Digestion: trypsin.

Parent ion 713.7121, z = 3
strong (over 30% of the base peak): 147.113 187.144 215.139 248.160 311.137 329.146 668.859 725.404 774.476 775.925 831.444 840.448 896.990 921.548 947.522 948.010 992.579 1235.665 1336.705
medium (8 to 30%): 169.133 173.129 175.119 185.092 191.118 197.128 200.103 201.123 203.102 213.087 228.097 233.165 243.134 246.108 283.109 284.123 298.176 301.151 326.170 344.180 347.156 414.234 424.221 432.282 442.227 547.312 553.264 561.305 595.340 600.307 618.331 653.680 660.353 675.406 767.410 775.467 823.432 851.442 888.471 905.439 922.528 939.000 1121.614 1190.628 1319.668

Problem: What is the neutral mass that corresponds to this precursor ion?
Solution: 2138.114 Da = 3 × (m/z − 1.00728).

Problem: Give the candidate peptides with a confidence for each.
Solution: SGTTLETLTNEAFVKDALTK, near certain

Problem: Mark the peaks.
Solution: 840.448 y15^2 | 775.925 y14^2 | 668.859 y12^2 | 329.146 b4-18 | 896.990 y16^2 | 187.144 internal-TL-28 | 215.139 internal-TL | 992.579 y9 | 921.548 y8 | 248.160 y2 | 831.444 y15-18^2 | 725.404 y13^2 | 1235.665 y11 | 147.113 y1 | 1336.705 y12 | 947.522 y17^2 | 774.476 y7 | 185.092 internal-TT-18 | 675.406 y6 | 246.108 b3 | 442.227 b5-18 | 1121.614 y10 | 228.097 b3-18 | 547.312 y5 | 767.410 y14-17^2 | 344.180 internal-TLE | 326.170 internal-TLE-18 | 432.282 y4 | 203.102 internal-TT | 618.331 y11^2 | 243.134 internal-LE | 414.234 internal-VKDA | 888.471 y16-17^2 | 939.000 y17-17^2 | 197.128 internal-TL-18 | 347.156 b4 | 660.353 y12-17^2 | 1319.668 y12-17

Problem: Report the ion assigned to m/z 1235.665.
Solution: What appears at m/z 1235.665 is y11, namely the last 11 residues (NEAFVKDALTK), charge 1+.

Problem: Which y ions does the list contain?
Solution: y1, y2, y4, y5, y6, y7, y8, y9, y10, y11, y12, y13, y14, y15, y16 and y17.

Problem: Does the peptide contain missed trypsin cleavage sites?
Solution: Yes; the enzyme missed 1, after K15.